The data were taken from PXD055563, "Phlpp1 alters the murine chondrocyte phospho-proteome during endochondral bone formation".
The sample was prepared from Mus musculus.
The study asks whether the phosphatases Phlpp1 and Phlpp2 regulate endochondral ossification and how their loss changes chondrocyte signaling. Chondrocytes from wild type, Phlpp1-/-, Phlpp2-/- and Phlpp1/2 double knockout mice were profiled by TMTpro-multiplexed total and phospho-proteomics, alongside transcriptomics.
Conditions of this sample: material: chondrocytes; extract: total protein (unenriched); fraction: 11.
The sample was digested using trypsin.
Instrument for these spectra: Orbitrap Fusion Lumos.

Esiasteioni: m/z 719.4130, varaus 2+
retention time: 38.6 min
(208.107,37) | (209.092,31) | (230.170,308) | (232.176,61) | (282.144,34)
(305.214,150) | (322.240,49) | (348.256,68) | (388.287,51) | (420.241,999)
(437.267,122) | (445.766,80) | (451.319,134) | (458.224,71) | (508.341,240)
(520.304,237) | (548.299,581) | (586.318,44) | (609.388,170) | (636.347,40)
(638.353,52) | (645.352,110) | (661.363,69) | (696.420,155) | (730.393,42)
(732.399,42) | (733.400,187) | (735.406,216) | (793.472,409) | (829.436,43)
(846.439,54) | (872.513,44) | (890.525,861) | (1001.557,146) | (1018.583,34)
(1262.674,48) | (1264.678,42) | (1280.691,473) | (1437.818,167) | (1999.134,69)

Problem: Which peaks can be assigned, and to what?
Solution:
282.144,int. PPS
305.214,whole tag
420.241,b1
445.766,y6^2
451.319,y1
508.341,y2
520.304,a2
548.299,b2
609.388,y3
645.352,b3
696.420,y4
793.472,y5
829.436,b5
872.513,y6-H2O
890.525,y6
1001.557,y7-NH3
1018.583,y7
1437.818,parent

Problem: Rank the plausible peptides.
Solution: (tmtpro)-DQPPSTGK(tmtpro)
Confidence: 99%

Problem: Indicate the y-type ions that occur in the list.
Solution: y1, y2, y3, y4, y5, y6 and y7.